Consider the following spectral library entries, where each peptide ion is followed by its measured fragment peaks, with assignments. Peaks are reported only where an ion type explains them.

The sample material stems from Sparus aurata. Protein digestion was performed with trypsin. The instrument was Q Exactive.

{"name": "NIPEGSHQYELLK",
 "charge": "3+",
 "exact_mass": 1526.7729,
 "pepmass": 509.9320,
 "mz": [110.071, 129.101, 130.085, 136.075, 147.112, 199.106, 200.138, 227.101, 228.133, 260.195, 373.278, 434.219, 537.779, 593.295, 602.299, 636.268, 650.825, 665.383, 1074.550],
 "intensity": [18.64, 36.40, 19.14, 18.99, 34.40, 12.12, 100.00, 9.68, 13.60, 11.77, 4.88, 9.41, 7.76, 7.16, 5.53, 4.51, 36.45, 5.83, 7.79],
 "ann": ["H immonium", "y1-H2O", "y1-NH3", "Y immonium", "y1", "internal PE-CO", "a2", "internal PE", "b2", "y2", "y3", "y11+++", "y9++", "y10-H2O++", "y10++", "internal PEGSHQ", "y11++", "y5", "y9"]}
Certainty: 0.99